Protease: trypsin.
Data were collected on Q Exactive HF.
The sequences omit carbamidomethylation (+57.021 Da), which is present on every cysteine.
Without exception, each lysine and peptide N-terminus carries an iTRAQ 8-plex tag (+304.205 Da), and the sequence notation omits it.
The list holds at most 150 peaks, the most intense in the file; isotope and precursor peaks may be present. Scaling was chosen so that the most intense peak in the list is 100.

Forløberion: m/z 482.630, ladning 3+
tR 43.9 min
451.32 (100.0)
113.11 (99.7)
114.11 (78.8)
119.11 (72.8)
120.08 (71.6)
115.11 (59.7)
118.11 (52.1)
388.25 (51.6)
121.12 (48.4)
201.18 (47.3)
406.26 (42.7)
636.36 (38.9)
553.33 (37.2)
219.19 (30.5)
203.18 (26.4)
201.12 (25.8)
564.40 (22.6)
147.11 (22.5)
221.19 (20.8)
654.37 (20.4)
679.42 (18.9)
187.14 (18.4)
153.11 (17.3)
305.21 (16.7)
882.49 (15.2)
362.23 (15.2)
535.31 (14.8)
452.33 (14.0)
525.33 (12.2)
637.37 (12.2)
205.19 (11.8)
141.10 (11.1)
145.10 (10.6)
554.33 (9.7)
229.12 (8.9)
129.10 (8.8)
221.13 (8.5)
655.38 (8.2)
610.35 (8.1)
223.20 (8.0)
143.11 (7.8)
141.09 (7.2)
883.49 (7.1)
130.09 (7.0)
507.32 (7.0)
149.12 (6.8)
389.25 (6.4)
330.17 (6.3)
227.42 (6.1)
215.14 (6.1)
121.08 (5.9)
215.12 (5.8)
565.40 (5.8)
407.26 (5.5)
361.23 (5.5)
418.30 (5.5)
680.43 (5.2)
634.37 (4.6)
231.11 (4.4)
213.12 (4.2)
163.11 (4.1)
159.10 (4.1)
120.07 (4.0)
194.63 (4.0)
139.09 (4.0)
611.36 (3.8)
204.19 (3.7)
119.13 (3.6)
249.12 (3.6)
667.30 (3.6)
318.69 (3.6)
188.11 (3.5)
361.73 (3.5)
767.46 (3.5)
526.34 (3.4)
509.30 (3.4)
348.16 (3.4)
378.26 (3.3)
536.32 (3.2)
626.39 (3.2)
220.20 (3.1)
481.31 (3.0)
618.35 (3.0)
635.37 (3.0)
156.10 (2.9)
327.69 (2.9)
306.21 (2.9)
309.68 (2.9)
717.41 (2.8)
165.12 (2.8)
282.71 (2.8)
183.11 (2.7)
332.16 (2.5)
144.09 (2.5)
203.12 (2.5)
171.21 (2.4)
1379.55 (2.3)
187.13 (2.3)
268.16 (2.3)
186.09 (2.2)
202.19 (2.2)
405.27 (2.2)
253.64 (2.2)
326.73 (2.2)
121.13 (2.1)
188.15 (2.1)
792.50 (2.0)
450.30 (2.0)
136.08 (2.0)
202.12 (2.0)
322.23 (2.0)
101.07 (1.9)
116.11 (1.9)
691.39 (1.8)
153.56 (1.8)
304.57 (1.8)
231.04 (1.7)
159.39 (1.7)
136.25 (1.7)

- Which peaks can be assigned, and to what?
  451.32	y1
113.11	tag reporter
114.11	tag reporter
119.11	tag reporter
115.11	tag reporter
118.11	tag reporter
388.25	y4-NH3(2+)
121.12	tag reporter
406.26	b1
636.36	b3-H2O
553.33	b2
201.12	internal-LD-CO
564.40	y2
654.37	b3
679.42	y3
305.21	intact tag
882.49	b5
535.31	b2-H2O
525.33	a2
637.37	b3-H2O+i
554.33	b2+i
229.12	internal-LD
655.38	b3+i
883.49	b5+i
330.17	internal-TLD
565.40	y2+i
407.26	b1+i
767.46	b4
526.34	a2+i
378.26	a1
536.32	b2-H2O+i
626.39	a3
306.21	intact tag+i
282.71	y2(2+)
116.11	tag reporter

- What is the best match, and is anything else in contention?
  TFTLDIK (0.99)

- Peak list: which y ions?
  y1, y2 and y3.

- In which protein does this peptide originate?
  Complement C3 (LOC102179374, A0A452ED72), residues 169 to 175; number of other genes with the same peptide: 4.

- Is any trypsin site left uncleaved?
  None were missed.